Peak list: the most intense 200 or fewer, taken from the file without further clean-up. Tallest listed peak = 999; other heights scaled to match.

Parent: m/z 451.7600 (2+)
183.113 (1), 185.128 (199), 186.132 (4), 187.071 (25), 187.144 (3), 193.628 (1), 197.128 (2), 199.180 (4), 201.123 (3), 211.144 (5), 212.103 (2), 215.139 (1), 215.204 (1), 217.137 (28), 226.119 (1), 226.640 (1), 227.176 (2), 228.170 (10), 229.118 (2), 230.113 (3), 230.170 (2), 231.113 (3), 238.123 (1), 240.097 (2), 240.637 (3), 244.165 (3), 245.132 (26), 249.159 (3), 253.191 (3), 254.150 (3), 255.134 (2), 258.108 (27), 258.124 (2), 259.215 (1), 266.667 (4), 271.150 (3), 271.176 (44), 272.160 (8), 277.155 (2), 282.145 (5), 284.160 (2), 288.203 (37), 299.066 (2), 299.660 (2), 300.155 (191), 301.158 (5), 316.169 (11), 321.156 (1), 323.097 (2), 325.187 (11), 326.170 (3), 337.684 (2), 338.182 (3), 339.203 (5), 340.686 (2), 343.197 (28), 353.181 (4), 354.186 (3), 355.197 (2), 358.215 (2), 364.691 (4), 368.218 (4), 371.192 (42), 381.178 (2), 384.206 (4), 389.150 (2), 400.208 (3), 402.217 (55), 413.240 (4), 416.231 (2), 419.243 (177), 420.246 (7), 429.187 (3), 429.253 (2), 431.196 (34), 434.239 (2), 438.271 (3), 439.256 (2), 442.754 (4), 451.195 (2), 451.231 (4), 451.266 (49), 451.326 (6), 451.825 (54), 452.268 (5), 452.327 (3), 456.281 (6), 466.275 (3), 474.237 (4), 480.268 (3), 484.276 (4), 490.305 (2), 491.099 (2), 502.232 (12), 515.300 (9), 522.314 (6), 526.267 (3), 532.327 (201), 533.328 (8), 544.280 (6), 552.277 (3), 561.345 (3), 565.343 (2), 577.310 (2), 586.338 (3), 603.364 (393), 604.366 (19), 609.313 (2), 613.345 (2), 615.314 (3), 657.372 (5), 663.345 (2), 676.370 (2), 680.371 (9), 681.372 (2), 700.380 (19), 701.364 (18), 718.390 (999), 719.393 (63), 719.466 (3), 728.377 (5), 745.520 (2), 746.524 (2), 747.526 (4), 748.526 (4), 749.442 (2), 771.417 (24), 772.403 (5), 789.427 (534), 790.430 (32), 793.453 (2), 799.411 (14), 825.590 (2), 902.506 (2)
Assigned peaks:
* 288.20 = y2 +IR
* 419.24 = y3 +M
* 532.33 = y4 +I
* 266.67 = y4(2+)
* 603.36 = y5 +A
* 718.39 = y6 +D
* 789.43 = y7 +A
* 185.13 = b2 +LA
* 300.16 = b3 +D
* 371.19 = b4 +A
* 484.28 = b5 +I
* 615.31 = b6 +M
* 271.18 = y2-17
* 402.22 = y3-17
* 515.30 = y4-17
* 586.34 = y5-17
* 700.38 = y6-18
* 701.36 = y6-17
* 771.42 = y7-18
* 772.40 = y7-17
* 282.15 = b3-18
* 353.18 = b4-18
* 272.16 = a3
* 343.20 = a4
* 456.28 = a5
* 442.75 = precursor-18(2+)
* 902.51 = precursor
* 187.07 = AD internal
* 217.14 = IM-28 internal
* 245.13 = IM internal
* 258.11 = ADA internal
* 316.17 = AIM internal
* 358.22 = IMI internal
* 429.25 = AIMI internal
* 431.20 = DAIM internal
* 186.13 = b2 iso1
* 301.16 = b3 iso1
* 420.25 = y3 iso1
* 533.33 = y4 iso1
* 604.37 = y5 iso1
* 719.39 = y6 iso1
* 790.43 = y7 iso1
Sequences that fit:
1. LADAIMIR, 99%
Mods: none
Elemental formula: C39H71N11O11S
Theoretical neutral mass: 901.5055 Da
Mass error: -0.1 ppm
Protein match: Exocyst complex component EXO84 (CTHT_0034630, G0S6E5)
Protein positions: 361-368
Species: Chaetomium thermophilum
Looks chimeric with: QFNGLIDVYRK, charge 3, m/z 451.58; its peaks: y3 466.28, y4 565.34, y5 680.37, y6 793.45

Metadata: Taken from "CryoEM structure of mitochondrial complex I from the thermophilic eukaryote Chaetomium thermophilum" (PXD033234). The sample was taken from Thermochaetoides thermophila. Sample details: material: purified mitochondrial complex I. Peptides were produced with trypsin as the protease. Instrument used: Orbitrap Fusion Lumos. Fragmentation used: HCD.